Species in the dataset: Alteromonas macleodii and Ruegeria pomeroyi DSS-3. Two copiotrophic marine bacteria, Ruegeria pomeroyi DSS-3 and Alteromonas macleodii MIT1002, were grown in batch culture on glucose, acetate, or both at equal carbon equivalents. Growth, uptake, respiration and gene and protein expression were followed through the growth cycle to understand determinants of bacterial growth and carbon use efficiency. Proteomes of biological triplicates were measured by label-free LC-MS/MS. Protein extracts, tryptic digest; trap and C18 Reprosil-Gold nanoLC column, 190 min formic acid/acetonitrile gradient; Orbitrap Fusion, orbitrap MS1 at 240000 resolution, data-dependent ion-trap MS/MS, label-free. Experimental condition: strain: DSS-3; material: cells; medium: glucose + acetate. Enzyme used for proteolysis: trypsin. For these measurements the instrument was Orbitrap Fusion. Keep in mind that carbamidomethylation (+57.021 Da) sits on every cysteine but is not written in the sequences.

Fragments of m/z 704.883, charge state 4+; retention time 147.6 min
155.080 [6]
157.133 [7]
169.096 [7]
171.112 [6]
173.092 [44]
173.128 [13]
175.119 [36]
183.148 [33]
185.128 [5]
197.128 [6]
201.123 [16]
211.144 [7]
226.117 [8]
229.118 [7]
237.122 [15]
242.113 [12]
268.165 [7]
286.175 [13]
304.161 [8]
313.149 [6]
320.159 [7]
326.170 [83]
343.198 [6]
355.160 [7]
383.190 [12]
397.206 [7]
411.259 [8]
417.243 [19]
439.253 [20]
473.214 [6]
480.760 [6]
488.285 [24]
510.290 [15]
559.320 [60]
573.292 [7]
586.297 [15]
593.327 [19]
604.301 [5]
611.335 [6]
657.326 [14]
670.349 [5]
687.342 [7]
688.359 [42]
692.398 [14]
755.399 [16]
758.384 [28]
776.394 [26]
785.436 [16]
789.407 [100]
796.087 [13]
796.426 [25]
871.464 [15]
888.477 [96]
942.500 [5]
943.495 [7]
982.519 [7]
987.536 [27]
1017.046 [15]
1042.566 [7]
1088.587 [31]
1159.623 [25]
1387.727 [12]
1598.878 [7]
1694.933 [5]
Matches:
- TAIGTFGGALASTAPIDLATVVTEAALER [99%]
Modified residues: none | Chemical formula: C124H206N32O42 | Monoisotopic mass: 2815.4967 Da | Share of listed intensity explained: 76% | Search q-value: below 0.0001 | Organism: Ruegeria pomeroyi
Interpreted peaks: y1 175.119, y2 304.161, y3 417.243, y4 488.285, y5 559.320, y6 688.359, y7 789.407, y8 888.477, y9 987.536, y10 1088.587, y11 1159.623, y13 1387.727, b2 173.092, b3 286.175, b4 343.198, b9 776.394, y6-18 670.349, b2-18 155.080, b3-18 268.165, b6-18 573.292, b8-18 687.342, b9-18 758.384, b10-18 871.464, b11-18 942.500, internal AI-28 157.133, internal AP 169.096, internal IG 171.112, internal TV-28 173.128, internal PI-28 183.148, internal AI 185.128, internal TV 201.123, internal PI 211.144, internal ID 229.118, internal PID 326.170, internal APID 397.206, internal PIDL 439.253, internal PIDLA 510.290, internal PIDLAT 611.335